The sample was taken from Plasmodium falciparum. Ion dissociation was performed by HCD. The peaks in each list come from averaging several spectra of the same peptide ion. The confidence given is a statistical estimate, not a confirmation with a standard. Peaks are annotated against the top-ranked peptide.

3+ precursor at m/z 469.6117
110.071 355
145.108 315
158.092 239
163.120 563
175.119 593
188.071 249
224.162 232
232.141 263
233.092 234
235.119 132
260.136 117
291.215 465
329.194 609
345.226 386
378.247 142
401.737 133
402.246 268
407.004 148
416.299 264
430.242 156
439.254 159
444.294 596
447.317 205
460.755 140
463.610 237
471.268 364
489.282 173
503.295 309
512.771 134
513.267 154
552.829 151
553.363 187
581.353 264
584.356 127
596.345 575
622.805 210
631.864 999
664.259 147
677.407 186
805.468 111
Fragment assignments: 145.108 = intact tag, 158.092 = y1-NH3, 175.119 = y1, 224.162 = y2^2+, 402.246 = b3, 447.317 = y2, 463.610 = prec-H2O^3+, 471.268 = b4-H2O, 489.282 = b4, 503.295 = y7^2+, 552.829 = y8^2+, 584.356 = b5-H2O, 596.345 = y9^2+, 677.407 = y4, 805.468 = y5
Proposed peptide: (itraq4)-ASVSLQTEK(itraq4)R
Probability correct: 99%
Chemical formula: C54[13C]6H107N17[15N]2O19
Calculated mass: 1405.8133 Da
Matched intensity: 36%
Cleavages seen: 8 of 9
Order not shown by the fragments: T7-E8